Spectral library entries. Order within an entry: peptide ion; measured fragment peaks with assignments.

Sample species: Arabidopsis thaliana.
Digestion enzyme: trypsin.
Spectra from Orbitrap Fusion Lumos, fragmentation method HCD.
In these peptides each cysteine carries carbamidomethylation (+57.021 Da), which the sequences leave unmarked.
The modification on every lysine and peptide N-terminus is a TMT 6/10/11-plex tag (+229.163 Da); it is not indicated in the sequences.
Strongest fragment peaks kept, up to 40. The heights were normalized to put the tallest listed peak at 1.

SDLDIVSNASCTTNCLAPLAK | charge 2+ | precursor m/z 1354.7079
178.308;0.034
230.170;0.189 (cleaved tag)
317.203;0.039 (b1)
376.276;0.243 (y1)
432.230;0.260 (b2)
447.314;0.208 (y2)
545.314;0.068 (b3)
560.398;0.027 (y3)
572.807;0.026
656.448;0.049
657.451;1.000 (y4)
659.339;0.043
660.341;0.850 (b4)
728.488;0.272 (y5)
745.430;0.048 (a5)
772.430;0.027
773.426;0.408 (b5)
841.572;0.068 (y6)
844.498;0.040 (a6)
872.494;0.340 (b6)
934.423;0.029
941.516;0.046 (b7-H2O)
959.526;0.101 (b7)
1001.603;0.068 (y7)
1045.573;0.027 (a8)
1055.557;0.049 (b8-H2O)
1073.568;0.136 (b8)
1115.644;0.060 (y8)
1116.625;0.023
1144.606;0.130 (b9)
1216.692;0.047 (y9)
1231.636;0.068 (b10)
1317.740;0.031 (y10)
1345.691;0.031 (parent-H2O++)
1346.192;0.069 (parent-NH3++)
1391.666;0.028 (b11)
1477.769;0.032 (y11)
1564.800;0.045 (y12)
1635.837;0.027 (y13)
1836.915;0.036 (y15)
Match confidence: firm

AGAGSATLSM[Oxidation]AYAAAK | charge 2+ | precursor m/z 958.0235
178.314;0.074
230.170;0.110 (cleaved tag)
273.213;0.028 (a1)
301.207;0.042 (b1)
358.229;0.020 (b2)
376.276;0.076 (y1)
401.271;0.020 (a3)
429.266;0.039 (b3)
447.313;0.069 (y2)
486.287;0.030 (b4)
518.351;0.064 (y3)
545.326;0.028 (a5)
573.320;0.042 (b5)
589.388;0.059 (y4)
644.357;0.043 (b6)
745.405;0.068 (b7)
752.451;0.050 (y5)
823.487;0.039 (y6)
858.489;0.060 (b8)
880.510;0.027
906.524;0.026 (y7-CH4SO)
917.018;0.035
925.521;0.050
926.024;1.000 (parent-CH4SO++)
945.521;0.047 (b9)
950.512;0.044
993.557;0.057 (y8-CH4SO)
1028.561;0.025 (b10-CH4SO)
1099.593;0.040 (b11-CH4SO)
1106.643;0.031 (y9-CH4SO)
1207.690;0.028 (y10-CH4SO)
1208.656;0.020
1262.657;0.033 (b12-CH4SO)
1333.692;0.034 (b13-CH4SO)
1404.735;0.037 (b14-CH4SO)
1422.773;0.022 (y13-CH4SO)
1475.764;0.020 (b15-CH4SO)
1550.835;0.022 (y15-CH4SO)
1692.914;0.028
1693.910;0.070
Match confidence: firm